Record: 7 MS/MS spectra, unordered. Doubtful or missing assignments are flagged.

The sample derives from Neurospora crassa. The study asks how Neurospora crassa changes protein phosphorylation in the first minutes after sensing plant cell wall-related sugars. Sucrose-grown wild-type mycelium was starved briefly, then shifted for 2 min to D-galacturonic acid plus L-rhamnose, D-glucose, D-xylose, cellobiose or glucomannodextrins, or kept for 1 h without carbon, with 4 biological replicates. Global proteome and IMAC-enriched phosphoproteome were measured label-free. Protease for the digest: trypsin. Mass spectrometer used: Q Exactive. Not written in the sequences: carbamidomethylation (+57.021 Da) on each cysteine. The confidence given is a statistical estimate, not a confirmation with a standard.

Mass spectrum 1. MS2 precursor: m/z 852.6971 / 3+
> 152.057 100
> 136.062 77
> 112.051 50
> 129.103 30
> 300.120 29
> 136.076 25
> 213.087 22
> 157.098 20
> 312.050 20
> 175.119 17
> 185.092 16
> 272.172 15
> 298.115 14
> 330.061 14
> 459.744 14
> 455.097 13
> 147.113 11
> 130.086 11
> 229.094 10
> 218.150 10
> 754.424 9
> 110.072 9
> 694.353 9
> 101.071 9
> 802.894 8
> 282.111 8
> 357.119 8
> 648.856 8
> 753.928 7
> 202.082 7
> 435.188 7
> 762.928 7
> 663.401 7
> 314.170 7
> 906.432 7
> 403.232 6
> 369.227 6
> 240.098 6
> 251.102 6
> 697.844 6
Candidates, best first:
1) SPDYQQQYESTRS[Phospho]PDYQNAAK (confidence 0.55)
2) SPDYQQQYES[Phospho]TRSPDYQNAAK (confidence 0.15)
3) SPDYQQQYEST[Phospho]RSPDYQNAAK (confidence 0.10)
Fragment matches for the leading candidate: immonium Q at 101.071, y1-H2O at 129.103, y1-NH3 at 130.086, immonium Y at 136.076, y1 at 147.113, a2 at 157.098, b2 at 185.092, y2 at 218.150, b3-H2O at 282.111, b3 at 300.120, y4 at 403.232, y6 at 694.353, y8 at 906.432

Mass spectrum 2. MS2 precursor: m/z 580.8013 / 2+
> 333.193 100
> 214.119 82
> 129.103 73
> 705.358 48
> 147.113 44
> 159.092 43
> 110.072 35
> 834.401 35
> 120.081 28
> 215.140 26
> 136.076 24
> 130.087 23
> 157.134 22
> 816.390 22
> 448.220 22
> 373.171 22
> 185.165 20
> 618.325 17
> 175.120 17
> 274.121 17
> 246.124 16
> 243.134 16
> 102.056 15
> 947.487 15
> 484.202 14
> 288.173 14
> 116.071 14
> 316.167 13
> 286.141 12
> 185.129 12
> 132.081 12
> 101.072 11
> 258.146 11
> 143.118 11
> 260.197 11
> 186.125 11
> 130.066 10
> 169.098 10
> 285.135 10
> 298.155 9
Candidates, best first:
1) GGVIESGLDWK (confidence 0.99)
Elemental formula: C52H81N13O17; Matched intensity: 67%; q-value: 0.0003
Fragment matches: immonium E at 102.056, y1-H2O at 129.103, y1-NH3 at 130.087, y1 at 147.113, immonium W at 159.092, a3 at 186.125, b3 at 214.119, internal-IE-CO at 215.140, internal-IE at 243.134, internal-SGL at 258.146, internal-GLD at 286.141, y2-NH3 at 316.167, y2 at 333.193, internal-SGLD at 373.171, y3 at 448.220, y5 at 618.325, y6 at 705.358, y7-H2O at 816.390, y7 at 834.401, y8 at 947.487

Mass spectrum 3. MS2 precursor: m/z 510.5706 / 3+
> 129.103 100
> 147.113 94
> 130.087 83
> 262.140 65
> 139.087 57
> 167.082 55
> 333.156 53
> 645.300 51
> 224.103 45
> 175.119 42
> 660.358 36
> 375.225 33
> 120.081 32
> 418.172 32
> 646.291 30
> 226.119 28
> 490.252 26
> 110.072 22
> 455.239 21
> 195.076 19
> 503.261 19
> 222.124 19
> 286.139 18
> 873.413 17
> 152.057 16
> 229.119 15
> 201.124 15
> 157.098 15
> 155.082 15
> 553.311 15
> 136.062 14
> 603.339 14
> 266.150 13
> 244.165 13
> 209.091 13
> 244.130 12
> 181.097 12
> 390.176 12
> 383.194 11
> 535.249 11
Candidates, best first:
1) S[Phospho]PGSLSPGDVSYKR (confidence 0.55)
2) SPGSLS[Phospho]PGDVSYKR (confidence 0.05)
3) PQEKYT[Phospho]DVGGLDK (confidence 0.05)
Fragment matches for the leading candidate: b2-H3PO4 at 167.082, y1 at 175.119, b3-H3PO4 at 224.103, y4 at 553.311

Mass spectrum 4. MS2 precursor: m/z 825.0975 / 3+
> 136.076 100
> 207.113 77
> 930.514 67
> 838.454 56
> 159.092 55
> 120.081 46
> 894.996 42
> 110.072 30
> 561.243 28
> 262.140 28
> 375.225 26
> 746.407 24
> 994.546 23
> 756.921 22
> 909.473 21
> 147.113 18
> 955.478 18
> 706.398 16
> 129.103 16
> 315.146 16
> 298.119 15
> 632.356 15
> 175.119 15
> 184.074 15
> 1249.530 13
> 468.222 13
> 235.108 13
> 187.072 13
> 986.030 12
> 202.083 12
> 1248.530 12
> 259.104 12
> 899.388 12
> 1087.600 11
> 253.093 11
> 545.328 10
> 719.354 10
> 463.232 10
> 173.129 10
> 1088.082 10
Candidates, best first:
1) EGIWQAIYTGGIVLPRPVSTCR (confidence 0.90)
Elemental formula: C111H177N31O31S; Matched intensity: 49%; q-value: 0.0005
Fragment matches: immonium Y at 136.076, immonium W at 159.092, y1 at 175.119, b2 at 187.072, internal-WQ at 315.146, b4-H2O at 468.222, y13 2+ at 706.398, y6 at 719.354, y14 2+ at 756.921, y15 2+ at 838.454, y16 2+ at 894.996, y17 2+ at 930.514, y8-NH3 at 955.478, y18-NH3 2+ at 986.030, y18 2+ at 994.546

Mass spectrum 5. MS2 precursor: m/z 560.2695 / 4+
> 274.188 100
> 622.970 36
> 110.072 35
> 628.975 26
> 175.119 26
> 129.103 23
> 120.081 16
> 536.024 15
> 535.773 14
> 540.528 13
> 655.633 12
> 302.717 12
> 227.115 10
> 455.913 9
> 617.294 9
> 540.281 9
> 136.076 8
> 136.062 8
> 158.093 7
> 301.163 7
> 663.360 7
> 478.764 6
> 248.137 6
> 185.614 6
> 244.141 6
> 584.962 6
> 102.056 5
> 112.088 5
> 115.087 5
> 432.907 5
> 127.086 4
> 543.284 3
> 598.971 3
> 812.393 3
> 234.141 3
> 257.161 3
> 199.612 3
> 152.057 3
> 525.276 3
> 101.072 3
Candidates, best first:
1) SRGPPPAHRPSRS[Phospho]QEEDVR (confidence 0.55)
2) SRGPPPAHRPS[Phospho]RSQEEDVR (confidence 0.45)
Fragment matches for the leading candidate: immonium Q at 101.072, immonium E at 102.056, immonium H at 110.072, immonium R-NH3 at 112.088, y1-NH3 at 158.093, y1 at 175.119, b4 2+ at 199.612, b2-NH3 at 227.115, b2 at 244.141, b5 2+ at 248.137, y2-NH3 at 257.161, y2 at 274.188, b3 at 301.163, b12 3+ at 432.907, b9 2+ at 478.764, precursor-H3PO4 4+ at 535.773, precursor-H3PO4 4+ isotope at 536.024, b16 3+ at 617.294, b17 3+ at 655.633, b7 at 663.360

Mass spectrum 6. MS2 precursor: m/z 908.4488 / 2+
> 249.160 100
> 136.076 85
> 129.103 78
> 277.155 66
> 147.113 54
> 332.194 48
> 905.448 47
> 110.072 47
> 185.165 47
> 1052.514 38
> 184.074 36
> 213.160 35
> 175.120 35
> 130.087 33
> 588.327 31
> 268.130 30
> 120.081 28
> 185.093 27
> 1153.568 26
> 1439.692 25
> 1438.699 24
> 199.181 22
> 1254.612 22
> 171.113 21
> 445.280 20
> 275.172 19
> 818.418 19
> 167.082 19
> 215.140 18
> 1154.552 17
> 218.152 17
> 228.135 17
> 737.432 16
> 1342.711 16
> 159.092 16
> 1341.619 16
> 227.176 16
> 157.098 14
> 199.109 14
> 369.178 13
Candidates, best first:
1) YLTPSTTFSTEWLNR (confidence 0.99)
Elemental formula: C83H122N20O26; Matched intensity: 55%; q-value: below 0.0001
Fragment matches: immonium F at 120.081, immonium Y at 136.076, internal-PS-CO at 157.098, immonium W at 159.092, internal-PS-H2O at 167.082, internal-TP-CO at 171.113, y1 at 175.120, internal-PS at 185.093, internal-TP at 199.109, internal-LT at 215.140, internal-LN at 228.135, a2 at 249.160, b2 at 277.155, y4 at 588.327, y6 at 818.418, y7 at 905.448, y8 at 1052.514, y9 at 1153.568, y10 at 1254.612, y12 at 1438.699, y12 isotope at 1439.692

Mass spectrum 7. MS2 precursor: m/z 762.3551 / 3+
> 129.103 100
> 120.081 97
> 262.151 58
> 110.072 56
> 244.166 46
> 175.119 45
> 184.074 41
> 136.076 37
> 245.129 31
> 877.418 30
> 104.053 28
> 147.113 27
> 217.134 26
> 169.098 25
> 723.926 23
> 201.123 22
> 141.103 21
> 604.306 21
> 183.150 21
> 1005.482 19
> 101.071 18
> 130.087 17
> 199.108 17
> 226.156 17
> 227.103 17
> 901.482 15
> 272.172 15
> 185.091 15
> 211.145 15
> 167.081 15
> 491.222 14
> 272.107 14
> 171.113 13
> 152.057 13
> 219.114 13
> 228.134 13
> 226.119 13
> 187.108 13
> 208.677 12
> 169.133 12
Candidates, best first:
1) IQRS[Phospho]PSMDSVVQCLLNDSR (confidence 0.50)
2) IQRSPSMDS[Phospho]VVQCLLNDSR (confidence 0.30)
3) IQRSPS[Phospho]MDSVVQCLLNDSR (confidence 0.10)
Fragment matches for the leading candidate: immonium Q at 101.071, immonium M at 104.053, y1 at 175.119, y2 at 262.151, y4 at 491.222, y5 at 604.306, y7 at 877.418, y8 at 1005.482